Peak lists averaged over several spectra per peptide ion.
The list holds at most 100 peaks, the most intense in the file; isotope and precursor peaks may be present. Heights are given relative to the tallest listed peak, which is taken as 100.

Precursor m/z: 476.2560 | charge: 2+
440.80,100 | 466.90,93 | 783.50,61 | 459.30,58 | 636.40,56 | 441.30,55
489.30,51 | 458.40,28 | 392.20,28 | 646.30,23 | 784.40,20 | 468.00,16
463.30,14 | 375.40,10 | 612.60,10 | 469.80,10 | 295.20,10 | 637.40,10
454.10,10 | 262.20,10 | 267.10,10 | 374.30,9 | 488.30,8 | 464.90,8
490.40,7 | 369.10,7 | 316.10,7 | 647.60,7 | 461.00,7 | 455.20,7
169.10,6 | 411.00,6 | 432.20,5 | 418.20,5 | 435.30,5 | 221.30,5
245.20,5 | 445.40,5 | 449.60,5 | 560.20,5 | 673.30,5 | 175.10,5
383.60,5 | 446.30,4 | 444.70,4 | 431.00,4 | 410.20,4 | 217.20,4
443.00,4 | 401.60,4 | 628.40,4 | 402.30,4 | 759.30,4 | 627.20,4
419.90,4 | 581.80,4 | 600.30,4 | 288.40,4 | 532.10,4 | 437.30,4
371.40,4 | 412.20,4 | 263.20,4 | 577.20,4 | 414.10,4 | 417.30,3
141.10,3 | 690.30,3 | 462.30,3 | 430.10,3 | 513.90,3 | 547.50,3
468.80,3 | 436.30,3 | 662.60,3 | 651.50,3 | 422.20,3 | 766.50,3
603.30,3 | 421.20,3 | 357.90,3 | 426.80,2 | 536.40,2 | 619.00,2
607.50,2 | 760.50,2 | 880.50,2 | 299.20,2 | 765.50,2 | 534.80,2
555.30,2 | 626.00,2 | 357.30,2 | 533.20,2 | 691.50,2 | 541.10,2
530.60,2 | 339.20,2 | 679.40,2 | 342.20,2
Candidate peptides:
- APFFNLSR 0.99
Calculated monoisotopic mass: 950.4974 Da | Intensity explained: 49% | Source protein: E3 ubiquitin-protein ligase ptr1 (ptr1, O13834) | Protein positions: 1621-1628 | Organism: Schizosaccharomyces pombe | Residues the ladder does not order: none
Peak labels: a2 (141.10), b2 (169.10), y1 (175.10), y2 (262.20), y3-H2O (357.30), y3 (375.40), y6^2+ (392.20), y7^2+ (440.80), b4 (463.30), precursor-H2O^2+ (466.90), y4 (489.30), y4 M+1 (490.40), y5 (636.40), y5 M+1 (637.40), y6-H2O (765.50), y6 (783.50), y6 M+1 (784.40), y7 (880.50)

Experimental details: Derived from Schizosaccharomyces pombe. Fragmentation was carried out by CID. Fragment masses are of low resolution, good to about 0.5 m/z.